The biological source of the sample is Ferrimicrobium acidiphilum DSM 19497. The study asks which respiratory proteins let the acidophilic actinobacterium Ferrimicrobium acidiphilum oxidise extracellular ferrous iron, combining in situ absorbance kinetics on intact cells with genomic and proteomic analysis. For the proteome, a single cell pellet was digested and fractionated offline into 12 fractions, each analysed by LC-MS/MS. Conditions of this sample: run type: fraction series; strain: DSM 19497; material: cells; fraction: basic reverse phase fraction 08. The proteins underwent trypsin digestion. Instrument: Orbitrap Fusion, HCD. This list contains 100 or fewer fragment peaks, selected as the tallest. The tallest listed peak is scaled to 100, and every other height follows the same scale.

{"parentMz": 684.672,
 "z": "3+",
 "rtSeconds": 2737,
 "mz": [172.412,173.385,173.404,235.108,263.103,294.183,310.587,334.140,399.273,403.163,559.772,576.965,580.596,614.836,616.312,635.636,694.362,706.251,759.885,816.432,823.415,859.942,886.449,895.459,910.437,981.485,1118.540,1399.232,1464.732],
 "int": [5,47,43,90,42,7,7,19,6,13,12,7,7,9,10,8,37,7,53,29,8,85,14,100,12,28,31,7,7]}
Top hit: DFASLMGVLHASNWTQFK
How sure: confident, 99%
PTMs: none | Chemical formula: C94H138N24O26S | Share of listed intensity explained: 79% | Bonds covered: 11 of 17 | Observed mass: 2050.994 Da | Stretches of unproven order: D1-F2, G7-V8, N13-Q16, F17-K18
Peaks accounted for: a2+ at 235.108, b2+ at 263.103, y2+ at 294.183, b3+ at 334.140, b4-H2O+ at 403.163, y9++ at 559.772, y10++ at 616.312, y12++ at 694.362, y13++ at 759.885, y14++ at 816.432, y6+ at 823.415, y15++ at 859.942, y16-H2O++ at 886.449, y16++ at 895.459, y7+ at 910.437, y8+ at 981.485, y9+ at 1118.540